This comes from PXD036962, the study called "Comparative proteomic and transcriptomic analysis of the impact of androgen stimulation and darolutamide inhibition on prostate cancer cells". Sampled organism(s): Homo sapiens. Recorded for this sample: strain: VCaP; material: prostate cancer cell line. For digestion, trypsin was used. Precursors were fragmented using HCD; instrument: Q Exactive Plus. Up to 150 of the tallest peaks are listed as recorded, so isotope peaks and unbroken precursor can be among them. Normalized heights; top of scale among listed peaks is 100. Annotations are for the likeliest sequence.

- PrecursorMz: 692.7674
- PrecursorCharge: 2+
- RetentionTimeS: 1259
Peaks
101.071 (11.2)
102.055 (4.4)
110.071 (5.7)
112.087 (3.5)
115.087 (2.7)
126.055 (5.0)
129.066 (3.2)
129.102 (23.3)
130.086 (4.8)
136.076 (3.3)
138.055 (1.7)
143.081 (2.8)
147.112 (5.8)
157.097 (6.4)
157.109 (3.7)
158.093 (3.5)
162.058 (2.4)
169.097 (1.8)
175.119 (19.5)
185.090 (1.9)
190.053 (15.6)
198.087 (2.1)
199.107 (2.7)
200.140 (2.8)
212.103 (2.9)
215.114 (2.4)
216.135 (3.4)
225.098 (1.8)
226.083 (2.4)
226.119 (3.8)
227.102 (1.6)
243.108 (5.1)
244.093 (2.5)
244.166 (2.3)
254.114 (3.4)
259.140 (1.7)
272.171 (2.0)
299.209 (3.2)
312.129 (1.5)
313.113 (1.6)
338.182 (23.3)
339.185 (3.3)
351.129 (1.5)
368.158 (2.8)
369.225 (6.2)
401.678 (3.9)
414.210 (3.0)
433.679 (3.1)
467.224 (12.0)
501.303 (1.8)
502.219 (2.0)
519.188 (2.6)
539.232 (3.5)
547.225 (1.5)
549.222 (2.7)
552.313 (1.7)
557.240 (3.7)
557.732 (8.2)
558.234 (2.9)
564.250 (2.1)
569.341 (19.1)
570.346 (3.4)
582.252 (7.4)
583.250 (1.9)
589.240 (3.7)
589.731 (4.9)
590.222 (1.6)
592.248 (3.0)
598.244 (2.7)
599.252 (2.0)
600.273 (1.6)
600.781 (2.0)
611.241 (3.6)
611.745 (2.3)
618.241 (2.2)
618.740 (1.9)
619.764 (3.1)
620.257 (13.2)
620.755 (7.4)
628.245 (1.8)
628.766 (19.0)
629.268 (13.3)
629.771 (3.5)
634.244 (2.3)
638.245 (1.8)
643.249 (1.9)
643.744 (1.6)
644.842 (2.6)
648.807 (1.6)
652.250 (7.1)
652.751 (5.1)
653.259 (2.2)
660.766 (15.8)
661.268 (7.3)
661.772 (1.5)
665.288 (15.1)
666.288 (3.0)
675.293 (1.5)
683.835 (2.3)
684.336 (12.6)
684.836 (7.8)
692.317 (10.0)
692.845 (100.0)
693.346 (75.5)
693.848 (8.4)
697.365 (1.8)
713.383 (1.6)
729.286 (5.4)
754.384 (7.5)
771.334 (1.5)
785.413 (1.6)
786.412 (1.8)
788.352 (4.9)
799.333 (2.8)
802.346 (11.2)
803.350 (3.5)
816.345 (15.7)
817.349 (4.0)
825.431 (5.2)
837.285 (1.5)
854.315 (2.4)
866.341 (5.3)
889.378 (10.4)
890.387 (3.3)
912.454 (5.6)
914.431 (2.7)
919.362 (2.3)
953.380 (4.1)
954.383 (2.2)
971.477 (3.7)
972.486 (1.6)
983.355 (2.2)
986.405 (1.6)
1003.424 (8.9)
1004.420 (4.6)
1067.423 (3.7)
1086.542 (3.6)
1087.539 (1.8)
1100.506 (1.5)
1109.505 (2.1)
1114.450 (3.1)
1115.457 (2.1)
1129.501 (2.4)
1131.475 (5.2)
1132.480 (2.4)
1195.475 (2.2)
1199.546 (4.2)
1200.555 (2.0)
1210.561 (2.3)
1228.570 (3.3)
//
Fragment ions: 175.12: y1 +R | 338.18: y2 +Y | 467.22: y3 +E | 582.25: y4 +D | 729.29: y5 +M[Oxidation] | 866.34: y6 +H | 433.68: y6^2+ | 953.38: y7 +S | 1067.42: y8 +N | 1195.48: y9 +Q | 598.24: y9^2+ | 190.05: b1 +[Acetyl]-M[Oxidation] | 519.19: b4 +QNS | 157.11: y1-H2O | 158.09: y1-NH3 | 564.25: y4-H2O | 665.29: y5-CH4SO | 802.35: y6-CH4SO | 401.68: y6-CH4SO^2+ | 889.38: y7-CH4SO | 1003.42: y8-CH4SO | 1131.48: y9-CH4SO | 589.24: y9-H2O^2+ | 589.73: y9-NH3^2+ | 254.11: b2-CH4SO | 368.16: b3-CH4SO | 592.25: b5-CH4SO | 854.32: b7-CH4SO | 983.36: b8-CH4SO | 162.06: a1 | 660.77: precursor-CH4SO^2+ | 101.07: Imm-Q | 102.06: Imm-E | 110.07: Imm-H | 112.09: Imm-R-NH3 | 136.08: Imm-Y | 339.19: y2 isotope | 661.27: precursor-CH4SO^2+ isotope | 661.77: precursor-CH4SO^2+ 2nd isotope | 666.29: y5-CH4SO isotope | 803.35: y6-CH4SO isotope | 890.39: y7-CH4SO isotope | 954.38: y7 isotope | 1004.42: y8-CH4SO isotope | 1132.48: y9-CH4SO isotope
Putative IDs: {"[Acetyl]-M[Oxidation]QNSHM[Oxidation]DEYR": 0.99}
PTMs: acetylation on the N-terminus, oxidation on M1 and oxidation on M6 | Chemical formula: C54H81N17O22S2 | Calculated monoisotopic mass: 1383.5184 Da | Mass error: +1.4 ppm | Intensity explained: 32% | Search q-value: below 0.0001 | Taxon: Homo sapiens | Precursor neutral mass: 1383.520 Da
Likely interfering peptide: RQEGESEPPVTR [z=2] - 414.21: b3 | 569.34: y5 | 600.27: b5 | 785.41: y7 | 816.35: b7 | 971.48: y9 | 1210.56: b11